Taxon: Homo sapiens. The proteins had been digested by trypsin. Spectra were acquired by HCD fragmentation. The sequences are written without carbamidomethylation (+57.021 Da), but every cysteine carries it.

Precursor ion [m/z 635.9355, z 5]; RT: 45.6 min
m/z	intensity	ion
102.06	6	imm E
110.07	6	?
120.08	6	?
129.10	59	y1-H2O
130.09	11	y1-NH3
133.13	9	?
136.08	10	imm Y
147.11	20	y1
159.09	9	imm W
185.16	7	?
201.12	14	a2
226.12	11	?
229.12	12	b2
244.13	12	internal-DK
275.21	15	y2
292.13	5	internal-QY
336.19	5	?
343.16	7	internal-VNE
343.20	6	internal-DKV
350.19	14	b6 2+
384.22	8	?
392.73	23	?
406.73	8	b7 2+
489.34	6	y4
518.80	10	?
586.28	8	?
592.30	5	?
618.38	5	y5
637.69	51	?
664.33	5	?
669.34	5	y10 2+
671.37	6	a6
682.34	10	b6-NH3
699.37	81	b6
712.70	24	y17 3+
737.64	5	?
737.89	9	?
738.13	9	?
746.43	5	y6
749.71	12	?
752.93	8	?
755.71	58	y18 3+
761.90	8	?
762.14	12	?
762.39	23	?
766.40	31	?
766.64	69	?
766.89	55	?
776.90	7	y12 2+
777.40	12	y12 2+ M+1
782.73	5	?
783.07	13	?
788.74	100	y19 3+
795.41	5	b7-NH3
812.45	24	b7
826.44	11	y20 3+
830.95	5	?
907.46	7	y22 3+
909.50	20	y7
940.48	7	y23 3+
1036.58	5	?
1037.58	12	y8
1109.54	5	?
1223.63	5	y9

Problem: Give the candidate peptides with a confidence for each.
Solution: IDKVNEIVETNRPDSKNWQYQETIKK
ID confidence: 0.99